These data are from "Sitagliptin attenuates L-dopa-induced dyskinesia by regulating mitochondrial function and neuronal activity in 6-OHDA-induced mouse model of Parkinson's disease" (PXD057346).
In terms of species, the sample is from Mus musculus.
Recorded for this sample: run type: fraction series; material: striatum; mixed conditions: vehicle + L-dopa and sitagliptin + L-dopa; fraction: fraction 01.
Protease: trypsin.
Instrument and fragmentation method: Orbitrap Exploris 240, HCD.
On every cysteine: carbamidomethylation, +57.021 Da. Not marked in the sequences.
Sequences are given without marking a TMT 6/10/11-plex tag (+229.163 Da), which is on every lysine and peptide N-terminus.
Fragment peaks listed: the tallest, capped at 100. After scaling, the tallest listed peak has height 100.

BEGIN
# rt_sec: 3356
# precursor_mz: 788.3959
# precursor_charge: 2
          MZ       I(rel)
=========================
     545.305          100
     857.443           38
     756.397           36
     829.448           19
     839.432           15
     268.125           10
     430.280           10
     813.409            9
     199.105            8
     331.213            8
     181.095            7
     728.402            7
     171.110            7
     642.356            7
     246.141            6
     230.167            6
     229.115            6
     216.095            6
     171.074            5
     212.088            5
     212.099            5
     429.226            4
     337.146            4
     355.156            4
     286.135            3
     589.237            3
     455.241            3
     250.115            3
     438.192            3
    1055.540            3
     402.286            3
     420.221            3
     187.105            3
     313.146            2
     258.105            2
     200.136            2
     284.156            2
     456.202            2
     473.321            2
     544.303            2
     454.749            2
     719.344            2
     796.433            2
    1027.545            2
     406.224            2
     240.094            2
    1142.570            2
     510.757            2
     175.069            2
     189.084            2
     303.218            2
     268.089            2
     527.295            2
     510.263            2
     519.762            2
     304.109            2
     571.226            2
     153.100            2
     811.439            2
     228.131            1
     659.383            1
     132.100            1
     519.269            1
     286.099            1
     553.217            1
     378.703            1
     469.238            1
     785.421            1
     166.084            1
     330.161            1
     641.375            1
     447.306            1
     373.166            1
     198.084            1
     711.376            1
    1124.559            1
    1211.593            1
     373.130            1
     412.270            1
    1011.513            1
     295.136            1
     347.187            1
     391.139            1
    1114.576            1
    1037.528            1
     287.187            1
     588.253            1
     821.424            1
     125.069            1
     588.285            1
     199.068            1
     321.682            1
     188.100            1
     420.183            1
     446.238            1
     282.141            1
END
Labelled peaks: 132.100: y1; 246.141: y2; 347.187: y3; 719.344: y7; 331.213: b1; 430.280: b2; 545.305: b3; 642.356: b4; 756.397: b5; 857.443: b6; 1055.540: b8; 1142.570: b9; 228.131: y2-18; 229.115: y2-17; 330.161: y3-17; 412.270: b2-18; 527.295: b3-18; 839.432: b6-18; 1037.528: b8-18; 1124.559: b9-18; 1211.593: b10-18; 303.218: a1; 402.286: a2; 728.402: a5; 829.448: a6; 1027.545: a8; 1114.576: a9; 171.074: internal TS-18; 171.110: internal TP-28; 175.069: internal SS; 181.095: internal TP-18; 188.100: internal NT-28; 189.084: internal TS; 198.084: internal NT-18; 199.105: internal TP; 212.099: internal PN; 216.095: internal NT; 268.125: internal PTS-18; 286.135: internal PTS; 295.136: internal PNT-18; 313.146: internal PNT; 373.166: internal PTSS; 588.253: internal PTSSTN; 230.167: whole tag
Best hit: TVDPNTPTSSTNL, high, 99%
Calculated mass: 1574.7991 Da
Error: -13.8 ppm
Matched intensity: 77%
Backbone bonds with an ion: 11 of 12
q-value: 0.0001
Source protein: Palmitoyl thioesterase CPT1C (Cpt1c, Q8BGD5)
Location: 786-798
Organism: Mus musculus